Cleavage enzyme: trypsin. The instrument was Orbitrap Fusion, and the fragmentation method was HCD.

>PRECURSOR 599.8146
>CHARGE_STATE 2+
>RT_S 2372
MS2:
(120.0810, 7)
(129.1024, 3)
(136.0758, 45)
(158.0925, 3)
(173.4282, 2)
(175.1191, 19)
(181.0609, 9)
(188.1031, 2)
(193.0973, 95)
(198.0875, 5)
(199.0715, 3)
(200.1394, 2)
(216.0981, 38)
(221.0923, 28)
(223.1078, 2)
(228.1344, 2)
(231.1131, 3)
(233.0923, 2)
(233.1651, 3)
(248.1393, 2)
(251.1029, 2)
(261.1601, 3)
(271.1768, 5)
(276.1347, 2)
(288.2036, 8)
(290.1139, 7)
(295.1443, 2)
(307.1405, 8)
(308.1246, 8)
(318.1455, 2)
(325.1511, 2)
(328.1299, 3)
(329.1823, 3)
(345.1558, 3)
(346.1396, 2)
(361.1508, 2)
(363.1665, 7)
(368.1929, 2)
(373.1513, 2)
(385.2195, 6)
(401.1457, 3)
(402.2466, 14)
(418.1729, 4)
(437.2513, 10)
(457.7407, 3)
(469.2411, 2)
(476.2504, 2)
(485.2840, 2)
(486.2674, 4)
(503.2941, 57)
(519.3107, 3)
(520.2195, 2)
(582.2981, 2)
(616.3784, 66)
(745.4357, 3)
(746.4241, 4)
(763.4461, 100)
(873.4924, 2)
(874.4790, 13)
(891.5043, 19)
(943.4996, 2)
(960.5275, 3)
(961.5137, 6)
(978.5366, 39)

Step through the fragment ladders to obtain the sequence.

The precursor m/z of 599.8146 at charge 2+ translates to a neutral mass of 1197.615 Da.

y series | from C-terminus | start H2O + H+ (19.018):
y1 175.1191: +156.1013 = R
y2 288.2036: +113.0845 = L/I
y3 402.2466: +114.0430 = N
y4 503.2941: +101.0475 = T
y5 616.3784: +113.0843 = L/I
y6 763.4461: +147.0677 = F
y7 891.5043: +128.0582 = Q
y8 978.5366: +87.0323 = S
Final y -> MH+: 220.09 = a gap that may be G + Y (this step gives no order)

The b-ion series, read from the N-terminus, with a start of 1.007 (one proton):
b2 221.0923: +220.0850 = a gap that may be G + Y (this step gives no order)
b3 308.1246: +87.0323 = S

From these steps alone: [gap 220.0850]SQFLTNLR. Any L could be I.

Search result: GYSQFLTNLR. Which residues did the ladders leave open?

220.0850: GY, 220.085 by calculation
The peptide's calculated mass is 1197.614 Da.

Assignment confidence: confident
Peak assignments: F immonium at 120.0810, Y immonium at 136.0758, y1-NH3 at 158.0925, y1 at 175.1191, internal SQ-CO at 188.1031, a2 at 193.0973, internal SQ-H2O at 198.0875, internal NL-CO at 200.1394, internal SQ at 216.0981, b2 at 221.0923, internal YS-CO at 223.1078, internal NL at 228.1344, internal YS-H2O at 233.0923, internal FL-CO at 233.1651, internal QF-CO at 248.1393, internal YS at 251.1029, internal FL at 261.1601, y2-NH3 at 271.1768, internal QF at 276.1347, y2 at 288.2036, b3-H2O at 290.1139, b3 at 308.1246, internal LTN at 329.1823, internal SQF-H2O at 345.1558, internal SQF at 363.1665, y3-NH3 at 385.2195, y3 at 402.2466, b4-H2O at 418.1729, y7-H2O++ at 437.2513, internal SQFL at 476.2504, y4-H2O at 485.2840, y4-NH3 at 486.2674, y4 at 503.2941, y5 at 616.3784, y6-H2O at 745.4357, y6-NH3 at 746.4241, y6 at 763.4461, y7-H2O at 873.4924, y7-NH3 at 874.4790, y7 at 891.5043, y8-H2O at 960.5275, y8-NH3 at 961.5137, y8 at 978.5366